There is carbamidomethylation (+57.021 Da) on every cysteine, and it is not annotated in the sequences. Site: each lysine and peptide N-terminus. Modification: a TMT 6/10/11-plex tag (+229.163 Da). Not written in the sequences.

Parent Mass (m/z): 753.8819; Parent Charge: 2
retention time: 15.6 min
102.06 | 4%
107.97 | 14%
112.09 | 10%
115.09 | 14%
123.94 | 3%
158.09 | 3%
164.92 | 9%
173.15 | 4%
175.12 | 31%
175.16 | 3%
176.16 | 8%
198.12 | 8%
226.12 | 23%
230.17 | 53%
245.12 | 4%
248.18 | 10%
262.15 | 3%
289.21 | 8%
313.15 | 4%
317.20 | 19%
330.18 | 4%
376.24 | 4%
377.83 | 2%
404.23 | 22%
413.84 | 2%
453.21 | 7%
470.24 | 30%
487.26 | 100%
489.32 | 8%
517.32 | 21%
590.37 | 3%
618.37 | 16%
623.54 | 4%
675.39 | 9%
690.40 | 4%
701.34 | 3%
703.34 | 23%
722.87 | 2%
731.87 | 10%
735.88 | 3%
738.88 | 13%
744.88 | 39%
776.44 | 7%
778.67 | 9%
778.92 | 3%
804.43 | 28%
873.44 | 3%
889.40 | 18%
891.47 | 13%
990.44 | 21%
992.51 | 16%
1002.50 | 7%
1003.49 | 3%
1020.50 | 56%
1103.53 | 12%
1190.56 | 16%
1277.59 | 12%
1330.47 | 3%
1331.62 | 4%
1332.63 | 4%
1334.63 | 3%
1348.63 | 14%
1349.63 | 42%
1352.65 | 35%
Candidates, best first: {"SSLTGESEPQSR": 0.99}
Modified residues: only the fixed ones
Calculated mass: 1505.7525 Da
Mass error: -2.1 ppm
Intensity explained: 72%
Backbone bonds with an ion: 10 of 11
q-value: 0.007
Termini: one end was not made by the enzyme
Annotation:
  487.26 y4
  1020.50 b8
  230.17 tag ion
  744.88 precursor-H2O++
  175.12 y1
  470.24 y4-NH3
  804.43 b6
  703.34 y6
  226.12 int. PQ
  404.23 b2
  517.32 b3
  990.44 y9
  317.20 b1
  889.40 y8
  992.51 a8
  1190.56 y11
  618.37 b4
  891.47 b7
  1103.53 y10
  112.09 imm(R-NH3)
  675.39 b5
  489.32 a3
  198.12 int. PQ-CO
  289.21 a1
  1002.50 b8-H2O
  776.44 a6
  313.15 int. PQS
  245.12 y2-NH3
  102.06 imm(E)
  376.24 a2
  262.15 y2
  158.09 y1-NH3
  873.44 b7-H2O
  590.37 a4

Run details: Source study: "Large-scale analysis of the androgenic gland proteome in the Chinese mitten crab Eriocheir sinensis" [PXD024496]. The material is from Eriocheir sinensis. Recorded for this sample: material: androgenic gland. Peptides were generated by digestion with trypsin. Instrument and fragmentation method: Q Exactive HF, HCD.